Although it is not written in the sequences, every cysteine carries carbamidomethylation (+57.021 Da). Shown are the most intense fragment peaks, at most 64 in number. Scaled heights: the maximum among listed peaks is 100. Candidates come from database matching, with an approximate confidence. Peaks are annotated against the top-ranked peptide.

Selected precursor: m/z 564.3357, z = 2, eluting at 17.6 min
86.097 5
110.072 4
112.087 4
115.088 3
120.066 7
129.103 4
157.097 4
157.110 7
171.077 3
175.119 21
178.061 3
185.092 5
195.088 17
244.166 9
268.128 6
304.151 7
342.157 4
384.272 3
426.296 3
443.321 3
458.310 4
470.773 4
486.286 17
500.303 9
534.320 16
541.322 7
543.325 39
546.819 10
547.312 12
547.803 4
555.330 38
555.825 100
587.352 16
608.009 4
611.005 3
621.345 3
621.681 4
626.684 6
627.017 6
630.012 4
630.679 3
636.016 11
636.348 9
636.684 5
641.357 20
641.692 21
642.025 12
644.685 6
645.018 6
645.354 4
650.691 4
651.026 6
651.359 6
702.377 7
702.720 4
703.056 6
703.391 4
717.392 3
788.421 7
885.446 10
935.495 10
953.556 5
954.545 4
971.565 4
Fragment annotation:
175.119: y(1) +R
458.310: y(4) +VLA
587.352: y(5) +E
702.377: y(6) +D
971.565: y(8) +LR
486.286: y(8)^2+
426.296: b(3) +RLR
541.322: b(4) +D
953.556: b(8)
157.110: y(1)-18
954.545: y(8)-17
555.330: prec-18^2+
555.825: prec-17^2+
86.097: L/I immonium
112.087: R-17 immonium
Best candidate: RLRDEVLAR
Confidence: 98%
PTMs: none | Elemental formula: C47H86N18O14 | Monoisotopic mass: 1126.6571 Da | Precursor error: -0.2 ppm | Matched intensity: 40% | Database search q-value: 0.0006 | Protein match: Phosphohexose mutases (manB, Q0RR89) | Position in protein: 437-445 | Protein's organism: Frankia alni | Precursor neutral mass: 1126.657 Da

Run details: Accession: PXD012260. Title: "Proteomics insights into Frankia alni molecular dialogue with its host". Source organism: Frankia alni ACN14a. Experimental condition: strain: ACN14a. Digested with trypsin. The mass spectrometer used for acquisition was Q Exactive.